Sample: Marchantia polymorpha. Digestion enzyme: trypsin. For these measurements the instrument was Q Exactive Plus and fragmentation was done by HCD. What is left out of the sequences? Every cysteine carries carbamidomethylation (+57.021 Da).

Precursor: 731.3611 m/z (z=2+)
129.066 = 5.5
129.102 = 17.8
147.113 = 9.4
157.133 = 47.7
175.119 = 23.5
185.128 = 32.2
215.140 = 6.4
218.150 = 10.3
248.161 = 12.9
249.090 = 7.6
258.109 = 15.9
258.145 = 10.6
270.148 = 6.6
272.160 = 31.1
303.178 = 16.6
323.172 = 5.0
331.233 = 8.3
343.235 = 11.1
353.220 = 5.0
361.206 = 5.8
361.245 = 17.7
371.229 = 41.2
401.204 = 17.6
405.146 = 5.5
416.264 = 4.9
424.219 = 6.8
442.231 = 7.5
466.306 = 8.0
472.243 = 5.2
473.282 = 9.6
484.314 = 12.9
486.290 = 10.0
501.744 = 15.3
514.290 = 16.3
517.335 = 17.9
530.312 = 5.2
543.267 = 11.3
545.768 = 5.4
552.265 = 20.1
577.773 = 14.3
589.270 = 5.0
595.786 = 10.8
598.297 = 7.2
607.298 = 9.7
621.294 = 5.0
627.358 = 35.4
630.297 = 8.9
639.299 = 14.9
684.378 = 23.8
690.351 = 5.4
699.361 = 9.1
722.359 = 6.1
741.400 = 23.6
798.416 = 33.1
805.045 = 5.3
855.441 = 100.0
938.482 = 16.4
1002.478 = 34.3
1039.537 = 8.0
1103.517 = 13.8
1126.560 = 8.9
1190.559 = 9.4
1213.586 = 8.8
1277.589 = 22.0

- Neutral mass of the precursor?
  With 1.00728 as the proton mass, (m/z − 1.00728) × 2 = 1460.708 Da.

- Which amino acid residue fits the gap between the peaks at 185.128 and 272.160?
  The peaks are 87.032 apart, matching serine (S) with residue mass 87.032.

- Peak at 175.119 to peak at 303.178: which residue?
  Delta = 128.059; match: glutamine (Q) (residue mass 128.059).

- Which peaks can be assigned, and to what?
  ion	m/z
a2+	157.133
y1+	175.119
b2+	185.128
internal TM(ox)	249.090
b3+	272.160
y2+	303.178
y3+	416.264
b5-H2O+	442.231
y4+	473.282
y11++	501.744
y12-H2O++	543.267
y12++	552.265
b6-H2O+	589.270
y13++	595.786
y14-CH4SO++	607.298
y6+	627.358
y14-H2O++	630.297
y14++	639.299
y7+	684.378
precursor-CH4SO++	699.361
precursor-H2O++	722.359
y8+	741.400
y9+	798.416
y10+	855.441
y11-CH4SO+	938.482
y11+	1002.478
y12+	1103.517
y13-CH4SO+	1126.560
y13+	1190.559
y14-CH4SO+	1213.586
y14+	1277.589

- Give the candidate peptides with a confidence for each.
  AISSTM(ox)GGGGPGGIQR
Match probability: 99%